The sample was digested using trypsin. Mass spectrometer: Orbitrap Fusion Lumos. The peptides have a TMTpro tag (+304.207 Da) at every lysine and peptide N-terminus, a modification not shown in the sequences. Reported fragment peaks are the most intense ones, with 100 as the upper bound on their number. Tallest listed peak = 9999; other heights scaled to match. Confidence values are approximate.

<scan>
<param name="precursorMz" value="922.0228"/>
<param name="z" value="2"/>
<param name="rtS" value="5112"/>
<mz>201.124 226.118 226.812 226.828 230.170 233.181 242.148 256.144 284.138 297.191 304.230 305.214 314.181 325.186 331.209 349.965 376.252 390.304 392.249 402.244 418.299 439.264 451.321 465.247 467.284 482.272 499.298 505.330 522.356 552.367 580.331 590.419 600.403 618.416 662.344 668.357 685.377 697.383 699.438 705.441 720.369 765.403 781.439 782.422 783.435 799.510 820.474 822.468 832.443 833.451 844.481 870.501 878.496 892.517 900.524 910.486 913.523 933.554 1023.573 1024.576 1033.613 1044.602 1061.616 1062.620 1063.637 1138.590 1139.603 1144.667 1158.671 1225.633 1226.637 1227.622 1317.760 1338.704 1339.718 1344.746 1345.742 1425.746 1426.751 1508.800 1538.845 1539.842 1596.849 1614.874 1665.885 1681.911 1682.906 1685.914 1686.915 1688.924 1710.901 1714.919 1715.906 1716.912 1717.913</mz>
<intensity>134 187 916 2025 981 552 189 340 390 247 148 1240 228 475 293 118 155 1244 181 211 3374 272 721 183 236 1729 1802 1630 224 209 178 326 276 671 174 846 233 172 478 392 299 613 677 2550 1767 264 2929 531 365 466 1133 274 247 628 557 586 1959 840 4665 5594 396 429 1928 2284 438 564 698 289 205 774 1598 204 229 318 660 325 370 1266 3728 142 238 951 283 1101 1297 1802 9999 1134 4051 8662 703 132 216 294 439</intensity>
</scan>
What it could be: {"LSLSDLQPWPAGVR": "very high, 99%"}
Mods: only the fixed ones; Precursor error: -0.7 ppm; Share of listed intensity explained: 43%; Bond coverage: 11 of 13; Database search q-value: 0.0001; Observed mass: 1842.031 Da; Order not shown by the fragments: G12-R14
What each peak is:
- y(9) iso1, 1024.576
- y(9), 1023.573
- b(1), 418.299
- b(5), 820.474
- y(7), 782.422
- b(7) iso1, 1062.620
- b(7), 1061.616
- y(5), 499.298
- y(5)-NH3, 482.272
- b(2), 505.330
- y(13), 1425.746
- a(1), 390.304
- whole tag, 305.214
- y(6)-NH3, 668.357
- b(6), 933.554
- y(11), 1225.633
- y(10) iso1, 1139.603
- b(3), 618.416
- y(7)-NH3, 765.403
- y(8), 910.486
- y(10), 1138.590
- int(PAGV), 325.186
- b(7)-NH3, 1044.602
- a(7), 1033.613
- b(4), 705.441
- b(9) iso1, 1345.742
- a(3), 590.419
- b(9), 1344.746
- y(12), 1338.704
- y(3), 331.209
- b(3)-H2O, 600.403
- y(6), 685.377
- y(3)-NH3, 314.181
- y(4), 402.244
- b(8), 1158.671
- int(PAG), 226.118